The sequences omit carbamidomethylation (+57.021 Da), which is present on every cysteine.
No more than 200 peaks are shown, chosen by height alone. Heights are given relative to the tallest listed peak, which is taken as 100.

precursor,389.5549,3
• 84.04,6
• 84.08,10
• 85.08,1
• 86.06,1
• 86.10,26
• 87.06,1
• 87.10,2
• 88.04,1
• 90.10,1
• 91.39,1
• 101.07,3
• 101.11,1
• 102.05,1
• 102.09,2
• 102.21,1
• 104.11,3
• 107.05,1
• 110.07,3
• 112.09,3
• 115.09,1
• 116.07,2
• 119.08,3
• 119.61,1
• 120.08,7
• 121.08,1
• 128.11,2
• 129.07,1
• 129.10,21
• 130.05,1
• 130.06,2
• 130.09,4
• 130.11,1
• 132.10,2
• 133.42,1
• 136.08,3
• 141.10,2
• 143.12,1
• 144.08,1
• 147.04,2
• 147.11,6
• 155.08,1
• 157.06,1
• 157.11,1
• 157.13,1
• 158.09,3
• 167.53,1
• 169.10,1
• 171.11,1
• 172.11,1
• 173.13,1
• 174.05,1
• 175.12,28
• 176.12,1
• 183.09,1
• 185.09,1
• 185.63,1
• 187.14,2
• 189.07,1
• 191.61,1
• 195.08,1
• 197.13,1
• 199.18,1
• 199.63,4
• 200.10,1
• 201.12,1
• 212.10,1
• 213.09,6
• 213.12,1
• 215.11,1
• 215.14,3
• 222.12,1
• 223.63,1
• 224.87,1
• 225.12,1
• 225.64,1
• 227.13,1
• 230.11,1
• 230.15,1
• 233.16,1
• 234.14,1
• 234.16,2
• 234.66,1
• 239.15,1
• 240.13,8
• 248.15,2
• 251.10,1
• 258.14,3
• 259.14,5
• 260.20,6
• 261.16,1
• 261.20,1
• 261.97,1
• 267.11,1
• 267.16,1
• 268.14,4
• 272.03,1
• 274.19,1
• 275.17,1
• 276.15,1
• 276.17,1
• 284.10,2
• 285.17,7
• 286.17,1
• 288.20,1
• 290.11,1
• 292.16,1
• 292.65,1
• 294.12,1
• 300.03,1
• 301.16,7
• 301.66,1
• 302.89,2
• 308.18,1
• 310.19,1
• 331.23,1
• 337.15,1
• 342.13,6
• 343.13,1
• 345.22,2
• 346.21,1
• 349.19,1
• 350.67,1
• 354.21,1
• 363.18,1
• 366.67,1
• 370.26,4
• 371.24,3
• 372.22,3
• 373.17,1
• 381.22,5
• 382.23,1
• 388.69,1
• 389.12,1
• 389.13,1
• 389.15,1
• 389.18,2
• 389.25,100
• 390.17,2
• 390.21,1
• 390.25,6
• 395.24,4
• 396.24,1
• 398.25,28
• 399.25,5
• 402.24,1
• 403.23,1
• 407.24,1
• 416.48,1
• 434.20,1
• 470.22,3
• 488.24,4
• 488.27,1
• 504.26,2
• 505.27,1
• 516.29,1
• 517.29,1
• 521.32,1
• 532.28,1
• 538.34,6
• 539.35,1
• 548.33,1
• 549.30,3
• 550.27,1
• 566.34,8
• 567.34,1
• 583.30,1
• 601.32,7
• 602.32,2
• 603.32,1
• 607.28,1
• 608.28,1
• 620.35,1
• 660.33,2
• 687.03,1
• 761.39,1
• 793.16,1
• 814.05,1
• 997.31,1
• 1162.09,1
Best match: QRLPAPDEKI, confident
Molecular formula: C51H87N15O16
Monoisotopic mass: 1165.6455 Da
Bond coverage: 7 of 9
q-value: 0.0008
Observed mass: 1165.643 Da
Order not fixed by the main ion series: Q1-R2, D7-E8
Peak identities: b3 (398.25) | immonium L/I (86.10) | immonium K-NH3 (84.08) | b5 (566.34) | y5++ (301.16) | b2 (285.17) | y5 (601.32) | a5 (538.34) | immonium E-H2O (84.04) | y2 (260.20) | PDE internal (342.13) | b3-NH3 (381.22) | b3 isotope (399.25) | b3++ (199.63) | a3 (370.26) | b2-NH3 (268.14) | immonium R-NH3 (112.09) | PDEK internal (470.22) | a1 (101.07) | y4 (504.26) | b4++ (248.15) | immonium L/I isotope (87.10) | y5 isotope (602.32) | y1 (132.10) | immonium E (102.05) | y5++ isotope (301.66) | b7-NH3 (761.39) | b5 isotope (567.34) | a5 isotope (539.35) | immonium D (88.04) | b2-H2O (267.16) | y5-NH3++ (292.65) | immonium K-NH3 isotope (85.08) | b2 isotope (286.17) | y5-H2O (583.30) | y4 isotope (505.27) | b5-H2O (548.33) | y5 2nd isotope (603.32) | y2 isotope (261.20) | DEK internal (373.17) | y5-H2O++ (292.16) | PDE internal isotope (343.13) | b4-H2O++ (239.15) | immonium K (101.11) | b3-NH3 isotope (382.23)

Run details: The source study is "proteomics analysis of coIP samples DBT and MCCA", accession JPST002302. Sample species: Mus musculus. Conditions of this sample: genotype: wild type; treatment: anti-MCCA antibody pull-down. The peptides come from proteins digested with trypsin. Setup: Q Exactive, HCD.